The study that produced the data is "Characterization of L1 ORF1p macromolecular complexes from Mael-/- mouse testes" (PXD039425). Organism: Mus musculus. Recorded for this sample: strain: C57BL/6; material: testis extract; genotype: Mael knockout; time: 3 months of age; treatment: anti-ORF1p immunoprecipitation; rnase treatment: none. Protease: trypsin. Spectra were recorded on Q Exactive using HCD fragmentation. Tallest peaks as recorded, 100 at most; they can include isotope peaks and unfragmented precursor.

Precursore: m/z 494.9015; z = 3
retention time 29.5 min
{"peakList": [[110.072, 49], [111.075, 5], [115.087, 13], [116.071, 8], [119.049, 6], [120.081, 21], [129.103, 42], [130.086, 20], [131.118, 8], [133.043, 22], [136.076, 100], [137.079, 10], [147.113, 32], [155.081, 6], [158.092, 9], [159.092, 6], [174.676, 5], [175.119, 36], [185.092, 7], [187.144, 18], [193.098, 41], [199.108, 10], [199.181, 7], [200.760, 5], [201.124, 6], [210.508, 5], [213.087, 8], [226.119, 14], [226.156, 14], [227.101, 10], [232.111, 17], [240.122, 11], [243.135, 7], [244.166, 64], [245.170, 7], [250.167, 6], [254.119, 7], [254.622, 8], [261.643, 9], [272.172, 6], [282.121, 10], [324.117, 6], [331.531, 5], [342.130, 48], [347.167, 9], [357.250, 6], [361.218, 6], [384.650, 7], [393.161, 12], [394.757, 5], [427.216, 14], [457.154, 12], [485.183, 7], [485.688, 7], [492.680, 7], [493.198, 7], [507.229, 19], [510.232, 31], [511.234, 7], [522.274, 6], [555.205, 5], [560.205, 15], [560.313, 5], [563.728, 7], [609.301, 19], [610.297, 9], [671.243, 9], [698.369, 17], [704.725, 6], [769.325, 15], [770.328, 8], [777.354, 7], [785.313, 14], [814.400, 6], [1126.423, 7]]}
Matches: {"PQSGHYDPEDIPK": "99%"}
PTMs: none
Molecular formula: C65H95N17O23
Error: +2.7 ppm
Intensity explained: 50%
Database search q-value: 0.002
From protein: Meiosis-specific coiled-coil domain-containing protein MEIOC (Meioc, A2AG06)
Location: 618-630
Species: Mus musculus
Stretches of unproven order: P1-Q2, S3-H5, Y6-D7, P8-D10
Annotated peaks:
- immonium Y, 136.076
- y2, 244.166
- immonium H, 110.072
- int(DPE), 342.130
- y1-H2O, 129.103
- y1, 147.113
- y1-NH3, 130.086
- b5, 507.229
- y6, 698.369
- b2, 226.119
- y2-H2O, 226.156
- b7, 785.313
- b7++, 393.161
- int(DPED), 457.154
- int(SGH), 282.121
- immonium Y M+1, 137.079
- b5++, 254.119
- y2 M+1, 245.170
- b7-NH3++, 384.650
- b10++, 563.728
- b10, 1126.423
- int(DPE-H2O), 324.117
- y3, 357.250
- immonium H M+1, 111.075
- b10-NH3++, 555.205